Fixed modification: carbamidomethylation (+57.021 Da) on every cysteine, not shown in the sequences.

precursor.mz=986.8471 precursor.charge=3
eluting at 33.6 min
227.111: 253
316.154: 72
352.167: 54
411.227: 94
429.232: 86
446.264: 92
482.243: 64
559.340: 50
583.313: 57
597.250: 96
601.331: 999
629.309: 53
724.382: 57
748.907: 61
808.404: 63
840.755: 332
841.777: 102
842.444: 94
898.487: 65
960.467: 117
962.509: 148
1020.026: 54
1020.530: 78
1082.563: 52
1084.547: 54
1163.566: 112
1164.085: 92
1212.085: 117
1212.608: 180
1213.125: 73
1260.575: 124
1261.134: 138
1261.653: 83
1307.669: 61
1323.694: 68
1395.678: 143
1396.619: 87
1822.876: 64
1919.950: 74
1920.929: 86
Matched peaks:
- y5, 601.33
- y13++, 748.91
- y15++ +LW, 898.49
- y16++ +Q, 962.51
- y17++ +D, 1020.03
- y18++ +E, 1084.55
- b11, 1163.57
- y5-H2O, 583.31
- internal PPSAED, 597.25
- y17++ M+1, 1020.53
ID: VLPEPPSAEDQLWTAPELLRDPSLER, probability 60%; else another sequence or form, probability 40%
Observed mass: 2957.519 Da

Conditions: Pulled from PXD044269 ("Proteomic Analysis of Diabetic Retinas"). Sample origin: Mus musculus. The sample: strain: C57BL/6J; material: retina; extract: global proteome (no glycan enrichment). Digestion protease: trypsin. Acquired on LTQ Orbitrap Velos.